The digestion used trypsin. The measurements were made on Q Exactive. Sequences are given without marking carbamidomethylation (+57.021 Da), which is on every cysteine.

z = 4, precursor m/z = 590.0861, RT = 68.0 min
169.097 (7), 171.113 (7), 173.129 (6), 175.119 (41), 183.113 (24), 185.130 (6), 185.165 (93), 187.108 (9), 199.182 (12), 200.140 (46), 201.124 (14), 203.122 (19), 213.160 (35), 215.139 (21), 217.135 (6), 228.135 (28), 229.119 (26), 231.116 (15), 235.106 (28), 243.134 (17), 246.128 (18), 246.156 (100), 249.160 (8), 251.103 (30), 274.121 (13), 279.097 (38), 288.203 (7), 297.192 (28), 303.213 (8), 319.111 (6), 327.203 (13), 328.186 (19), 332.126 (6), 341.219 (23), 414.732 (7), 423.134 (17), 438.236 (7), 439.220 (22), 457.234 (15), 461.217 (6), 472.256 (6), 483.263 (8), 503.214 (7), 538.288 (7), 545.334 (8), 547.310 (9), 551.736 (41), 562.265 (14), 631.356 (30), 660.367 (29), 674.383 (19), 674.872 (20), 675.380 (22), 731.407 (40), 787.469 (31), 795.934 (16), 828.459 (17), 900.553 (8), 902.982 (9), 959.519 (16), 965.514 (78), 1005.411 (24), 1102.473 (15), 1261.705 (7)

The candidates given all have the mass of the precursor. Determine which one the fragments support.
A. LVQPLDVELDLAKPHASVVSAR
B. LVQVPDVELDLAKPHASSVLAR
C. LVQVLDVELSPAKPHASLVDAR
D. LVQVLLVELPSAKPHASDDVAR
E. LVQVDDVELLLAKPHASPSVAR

C

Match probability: 98%
Fragment matches: {"int(PA)": 169.10, "int(LS-28)": 173.13, "y1": 175.12, "int(LS-18)": 183.11, "a2": 185.17, "int(AK)": 200.14, "int(LS)": 201.12, "b2": 213.16, "int(EL-28)": 215.14, "int(VQ)": 228.14, "int(LD)": 229.12, "int(EL)": 243.13, "y2": 246.16, "int(PAK)": 297.19, "int(VQV)": 327.20, "int(VLD)": 328.19, "b3": 341.22, "y9(2+)": 483.26, "y10(2+)": 547.31, "y12(2+)": 631.36, "y6": 660.37, "y13(2+)": 674.87, "y7": 731.41, "y15(2+)": 795.93, "y17(2+)": 902.98, "y18(2+)": 959.52, "y9": 965.51, "y12": 1261.71}